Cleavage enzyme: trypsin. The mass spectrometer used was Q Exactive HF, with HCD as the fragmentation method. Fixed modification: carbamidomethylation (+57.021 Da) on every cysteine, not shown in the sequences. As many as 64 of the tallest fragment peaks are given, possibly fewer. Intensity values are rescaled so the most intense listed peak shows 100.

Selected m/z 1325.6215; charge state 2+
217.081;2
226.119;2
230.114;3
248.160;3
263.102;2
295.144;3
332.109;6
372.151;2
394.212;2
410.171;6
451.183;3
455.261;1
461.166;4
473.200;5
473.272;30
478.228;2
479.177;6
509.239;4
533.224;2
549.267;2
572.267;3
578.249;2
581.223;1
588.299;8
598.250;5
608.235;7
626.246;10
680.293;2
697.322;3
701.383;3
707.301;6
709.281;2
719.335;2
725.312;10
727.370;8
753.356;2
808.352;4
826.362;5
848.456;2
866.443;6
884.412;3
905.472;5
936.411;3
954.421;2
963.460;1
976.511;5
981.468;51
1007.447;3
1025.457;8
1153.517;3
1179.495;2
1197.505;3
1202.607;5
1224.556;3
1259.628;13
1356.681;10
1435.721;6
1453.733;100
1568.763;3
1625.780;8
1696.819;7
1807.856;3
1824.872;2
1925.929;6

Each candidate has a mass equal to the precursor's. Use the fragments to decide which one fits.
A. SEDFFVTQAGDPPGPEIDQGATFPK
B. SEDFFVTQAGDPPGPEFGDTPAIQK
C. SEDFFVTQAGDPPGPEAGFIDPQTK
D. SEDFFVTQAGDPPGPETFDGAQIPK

C, that is, SEDFFVTQAGDPPGPEAGFIDPQTK.

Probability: 99%
Fragment ions:
217.081  b2
226.119  int(PQ)
230.114  int(TQ)
248.160  y2
263.102  int(DF)
295.144  int(FF)
332.109  b3
372.151  int(QAGD)
394.212  int(FFV)
410.171  int(DFF)
451.183  a4
455.261  y4-18
461.166  b4-18
473.272  y4
478.228  int(PPGPE)
479.177  b4
509.239  int(DFFV)
549.267  int(PPGPEA)
588.299  y5
598.250  a5
608.235  b5-18
626.246  b5
697.322  a6
701.383  y6
707.301  b6-18
725.312  b6
727.370  y14^2+
808.352  b7-18
826.362  b7
848.456  y7
905.472  y8
936.411  b8-18
954.421  b8
963.460  y19^2+
976.511  y9
1007.447  b9-18
1025.457  b9
1179.495  b11-18
1197.505  b11
1202.607  y11
1259.628  y12
1356.681  y13
1435.721  y14-18
1453.733  y14
1568.763  y15
1625.780  y16
1696.819  y17
1807.856  y18-17
1824.872  y18
1925.929  y19